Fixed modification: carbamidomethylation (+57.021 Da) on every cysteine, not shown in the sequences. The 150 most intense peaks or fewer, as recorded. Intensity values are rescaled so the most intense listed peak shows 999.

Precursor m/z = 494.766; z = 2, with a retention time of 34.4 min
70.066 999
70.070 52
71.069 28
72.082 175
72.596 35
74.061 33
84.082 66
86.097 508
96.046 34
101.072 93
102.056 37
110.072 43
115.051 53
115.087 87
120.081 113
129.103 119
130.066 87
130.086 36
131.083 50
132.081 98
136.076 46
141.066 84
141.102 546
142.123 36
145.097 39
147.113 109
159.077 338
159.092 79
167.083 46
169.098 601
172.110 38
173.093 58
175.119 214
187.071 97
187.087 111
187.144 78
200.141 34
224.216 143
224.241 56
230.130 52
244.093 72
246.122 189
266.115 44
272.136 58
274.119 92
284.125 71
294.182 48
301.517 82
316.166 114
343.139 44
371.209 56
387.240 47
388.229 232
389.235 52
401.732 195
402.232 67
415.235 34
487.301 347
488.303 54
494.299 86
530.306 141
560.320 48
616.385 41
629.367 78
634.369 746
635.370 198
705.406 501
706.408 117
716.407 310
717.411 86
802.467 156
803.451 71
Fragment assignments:
mz,ion
175.119,y1
388.229,y3
487.301,y4
634.369,y5
705.406,y6
802.467,y7
401.732,y7^2+
187.071,b2
284.125,b3
272.136,y2-17
371.209,y3-17
266.115,b3-18
159.077,a2
141.102,internal-AP-28
169.098,internal-AP
316.166,internal-PAF
415.235,internal-PAFV
70.066,immonium P
72.082,immonium V
120.081,immonium F
71.069,immonium P 13C
389.235,y3 13C
402.232,y7^2+ 13C
488.303,y4 13C
635.370,y5 13C
706.408,y6 13C
Match: DAPAFVVNR (99%)
Theoretical neutral mass: 987.5138 Da
Explained intensity: 61%
Cleavages seen: 6 of 8
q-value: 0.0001
Protein: 3-hydroxyacyl-CoA dehydrogenase NAD-binding domain-containing protein (OGH68_29135, A0ABY6IHF2)
Protein's organism: Streptomyces peucetius
Observed mass: 987.517 Da

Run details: Sample source (organism): Streptomyces peucetius subsp. caesius. The digestion used trypsin. These are HCD spectra acquired on Q Exactive HF.